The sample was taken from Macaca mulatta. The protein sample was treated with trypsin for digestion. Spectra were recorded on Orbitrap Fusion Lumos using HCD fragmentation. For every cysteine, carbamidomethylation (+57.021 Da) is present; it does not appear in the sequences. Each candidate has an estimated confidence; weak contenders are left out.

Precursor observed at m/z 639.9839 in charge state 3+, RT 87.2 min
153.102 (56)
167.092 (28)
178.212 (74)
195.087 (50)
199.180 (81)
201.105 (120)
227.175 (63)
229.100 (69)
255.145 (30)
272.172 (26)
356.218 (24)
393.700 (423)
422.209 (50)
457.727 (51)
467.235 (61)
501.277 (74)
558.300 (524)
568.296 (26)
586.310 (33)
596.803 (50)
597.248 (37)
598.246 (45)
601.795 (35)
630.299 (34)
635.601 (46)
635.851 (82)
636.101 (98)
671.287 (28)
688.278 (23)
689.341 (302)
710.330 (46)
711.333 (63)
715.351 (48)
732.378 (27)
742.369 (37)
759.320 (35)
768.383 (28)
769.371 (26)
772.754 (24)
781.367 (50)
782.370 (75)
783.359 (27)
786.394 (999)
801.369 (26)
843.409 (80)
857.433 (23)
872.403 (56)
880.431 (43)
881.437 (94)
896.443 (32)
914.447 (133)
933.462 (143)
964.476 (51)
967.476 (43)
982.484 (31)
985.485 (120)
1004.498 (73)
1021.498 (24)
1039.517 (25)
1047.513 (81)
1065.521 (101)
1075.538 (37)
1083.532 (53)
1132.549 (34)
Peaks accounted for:
199.180,a2
201.105,int(PM-CO)
227.175,b2
229.100,int(PM)
255.145,y2-NH3
272.172,y2
356.218,b3
393.700,y8^2+
467.235,y9^2+
501.277,y5
558.300,y6
568.296,b5-H2O
586.310,b5
689.341,y7
715.351,b6
768.383,y8-H2O
769.371,y8-NH3
786.394,y8
843.409,b7
896.443,b8-H2O
914.447,b8
933.462,y9
967.476,b9-H2O
985.485,b9
1004.498,y10
1075.538,y11
1132.549,b10
Leading candidate: LLETEEQAAFPMGGATPR
Assignment confidence: very strong
Formula: C83H132N22O28S
Mass error: -0.2 ppm
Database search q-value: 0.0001
Measured neutral mass: 1916.930 Da
Stretches of unproven order: T4-E5, G14-T16, P17-R18